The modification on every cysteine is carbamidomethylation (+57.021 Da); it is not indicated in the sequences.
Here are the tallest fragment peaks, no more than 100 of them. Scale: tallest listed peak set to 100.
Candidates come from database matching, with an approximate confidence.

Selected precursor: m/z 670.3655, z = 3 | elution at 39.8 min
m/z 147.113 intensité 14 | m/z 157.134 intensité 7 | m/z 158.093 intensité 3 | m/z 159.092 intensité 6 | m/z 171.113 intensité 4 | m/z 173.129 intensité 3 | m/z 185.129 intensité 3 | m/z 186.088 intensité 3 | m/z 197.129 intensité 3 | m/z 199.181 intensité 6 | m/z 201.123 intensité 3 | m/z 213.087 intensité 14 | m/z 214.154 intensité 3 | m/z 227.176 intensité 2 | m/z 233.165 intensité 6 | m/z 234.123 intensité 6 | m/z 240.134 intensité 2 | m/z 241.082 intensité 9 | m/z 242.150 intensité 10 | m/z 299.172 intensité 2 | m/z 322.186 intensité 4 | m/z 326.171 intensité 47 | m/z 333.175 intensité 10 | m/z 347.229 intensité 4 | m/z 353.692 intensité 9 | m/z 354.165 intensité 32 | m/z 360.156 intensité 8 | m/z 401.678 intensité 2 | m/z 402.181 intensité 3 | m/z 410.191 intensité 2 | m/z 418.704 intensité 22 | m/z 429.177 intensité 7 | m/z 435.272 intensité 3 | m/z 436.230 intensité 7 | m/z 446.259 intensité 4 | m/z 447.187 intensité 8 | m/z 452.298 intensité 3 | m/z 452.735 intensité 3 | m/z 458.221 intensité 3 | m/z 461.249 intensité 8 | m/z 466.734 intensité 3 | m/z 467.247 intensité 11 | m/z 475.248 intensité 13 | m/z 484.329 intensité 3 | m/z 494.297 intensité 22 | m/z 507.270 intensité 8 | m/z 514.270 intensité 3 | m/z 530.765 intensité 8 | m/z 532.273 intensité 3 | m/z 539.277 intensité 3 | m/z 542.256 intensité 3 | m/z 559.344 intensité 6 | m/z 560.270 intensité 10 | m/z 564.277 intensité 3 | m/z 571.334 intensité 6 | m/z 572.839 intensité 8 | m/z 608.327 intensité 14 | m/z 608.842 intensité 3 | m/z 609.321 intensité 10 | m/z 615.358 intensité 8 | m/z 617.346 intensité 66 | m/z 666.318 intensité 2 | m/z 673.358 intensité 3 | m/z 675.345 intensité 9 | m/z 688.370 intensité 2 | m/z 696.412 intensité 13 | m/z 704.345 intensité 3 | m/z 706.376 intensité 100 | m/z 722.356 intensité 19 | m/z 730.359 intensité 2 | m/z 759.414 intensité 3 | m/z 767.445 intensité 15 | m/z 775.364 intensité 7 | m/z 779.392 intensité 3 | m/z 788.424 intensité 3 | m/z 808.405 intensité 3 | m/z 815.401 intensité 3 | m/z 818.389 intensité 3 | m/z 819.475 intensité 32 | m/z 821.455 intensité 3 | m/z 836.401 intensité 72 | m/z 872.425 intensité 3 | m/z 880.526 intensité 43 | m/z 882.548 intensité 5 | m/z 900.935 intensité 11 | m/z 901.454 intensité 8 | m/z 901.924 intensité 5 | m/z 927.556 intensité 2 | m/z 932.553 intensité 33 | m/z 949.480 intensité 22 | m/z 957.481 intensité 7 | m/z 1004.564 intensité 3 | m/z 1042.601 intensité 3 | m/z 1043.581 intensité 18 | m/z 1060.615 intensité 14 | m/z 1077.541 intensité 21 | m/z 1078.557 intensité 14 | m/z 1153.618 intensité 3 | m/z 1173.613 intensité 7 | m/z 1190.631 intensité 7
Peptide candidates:
  NALHATNNLQIIPDFSLK, probability 99%
Molecular formula: C90H145N25O27
Calculated mass: 2008.0742 Da
Precursor mass error: +0.2 ppm
From protein: Rabankyrin-5 (ANKFY1, Q9P2R3)
Residues: 568-585
Protein's organism: Homo sapiens
Neutral mass: 2008.075 Da
Fragment assignments:
y1 147.113
y3 347.229
y4 494.297
y5 609.321
y6 706.376
y6++ 353.692
y8 932.553
y9 1060.615
b2 186.088
b3 299.172
b4 436.230
b5 507.270
b7 722.356
b8 836.401
b8++ 418.704
b9 949.480
b9++ 475.248
b10 1077.541
b10++ 539.277
b11 1190.631
y6-H2O 688.370
y9-H2O 1042.601
y9-NH3 1043.581
b7-H2O 704.345
b8-H2O 818.389
b8-NH3++ 410.191
b9-NH3++ 466.734
b10-NH3++ 530.765
b11-NH3 1173.613
a2 158.093
a8 808.405
internal AL-CO 157.134
internal SL-CO 173.129
internal AL 185.129
internal II-CO 199.181
internal SL 201.123
internal PD 213.087
internal LQ-CO 214.154
internal II 227.176
internal LQ 242.150
internal ALH 322.186
internal IPD 326.171
internal PDF 360.156
internal PDFS 447.187
internal PDFSL 560.270

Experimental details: Taxonomy: Homo sapiens. Sample details: run type: fraction series; strain: Hep3B; material: cells; health: hepatocellular carcinoma; method: Q Exactive, data-dependent LC-MS/MS; fraction: fraction 15. The method of fragmentation was HCD.